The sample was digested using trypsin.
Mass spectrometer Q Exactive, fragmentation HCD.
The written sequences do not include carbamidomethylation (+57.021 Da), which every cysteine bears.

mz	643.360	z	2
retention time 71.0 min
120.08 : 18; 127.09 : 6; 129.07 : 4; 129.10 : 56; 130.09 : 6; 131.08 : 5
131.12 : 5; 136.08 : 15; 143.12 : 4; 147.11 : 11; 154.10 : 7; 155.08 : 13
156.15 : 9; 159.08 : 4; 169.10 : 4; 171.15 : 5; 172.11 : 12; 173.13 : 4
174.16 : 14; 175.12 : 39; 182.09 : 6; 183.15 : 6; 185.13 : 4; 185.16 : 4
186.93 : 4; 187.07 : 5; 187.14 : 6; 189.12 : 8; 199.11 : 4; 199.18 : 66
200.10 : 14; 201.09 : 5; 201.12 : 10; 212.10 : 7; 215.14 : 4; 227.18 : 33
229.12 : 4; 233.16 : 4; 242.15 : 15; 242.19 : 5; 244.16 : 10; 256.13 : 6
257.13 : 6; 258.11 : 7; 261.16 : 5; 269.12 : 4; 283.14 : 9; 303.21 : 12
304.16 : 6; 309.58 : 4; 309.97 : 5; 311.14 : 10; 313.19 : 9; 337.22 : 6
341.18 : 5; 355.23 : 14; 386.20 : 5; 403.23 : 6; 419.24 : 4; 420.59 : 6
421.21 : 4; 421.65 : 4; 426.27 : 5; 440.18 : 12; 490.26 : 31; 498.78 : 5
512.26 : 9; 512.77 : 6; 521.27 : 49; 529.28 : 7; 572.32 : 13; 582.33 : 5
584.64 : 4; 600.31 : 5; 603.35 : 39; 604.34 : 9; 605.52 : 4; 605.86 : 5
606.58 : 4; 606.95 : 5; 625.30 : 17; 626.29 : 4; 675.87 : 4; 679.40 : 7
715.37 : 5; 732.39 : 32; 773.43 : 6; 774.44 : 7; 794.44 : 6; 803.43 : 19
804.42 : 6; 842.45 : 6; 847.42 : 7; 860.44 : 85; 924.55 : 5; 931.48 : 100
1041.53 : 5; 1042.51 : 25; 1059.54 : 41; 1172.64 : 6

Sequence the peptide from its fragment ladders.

The neutral mass calculated from the precursor m/z 643.360 and charge 2+ is 1284.705 Da.

y series from the C-terminal end, starting value H2O + H+ (19.018):
y1 175.12: +156.10 = R
y2 304.16: +129.04 = E
y3 403.23: +99.07 = V
y4 490.26: +87.03 = S
y5 603.35: +113.09 = L/I
y6 732.39: +129.04 = E
y7 803.43: +71.04 = A
y8 860.44: +57.01 = G
y9 931.48: +71.04 = A
y10 1059.54: +128.06 = Q
y11 1172.64: +113.10 = L/I
Mass difference, last y ion to MH+: 113.07 = L/I

b series, N-terminal end first, starting from the mass of a proton (1.007):
b2 227.18: +226.17 = maybe L/I + L/I
b3 355.23: +128.05 = Q
b4 426.27: +71.04 = A

The matching peptide is LLQAGAELSVER; 1284.704 Da is its calculated mass. These steps cannot tell L from I.

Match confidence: 99%
Peak labels:
int AG 129.07
int QA-CO 172.11
int LS-CO 173.13
y1 175.12
a2 199.18
int QA 200.10
int AE 201.09
int LS 201.12
b2 227.18
int VE 229.12
int LQ 242.15
int QAG 257.13
int GAE 258.11
y2 304.16
int LQA 313.19
b3-H2O 337.22
b3 355.23
y3-NH3 386.20
y3 403.23
b4 426.27
y4 490.26
y10-H2O²⁺ 521.27
y5 603.35
y6-NH3 715.37
y6 732.39
y7 803.43
y8 860.44
y9 931.48
y10-H2O 1041.53
y10-NH3 1042.51
y10 1059.54
y11 1172.64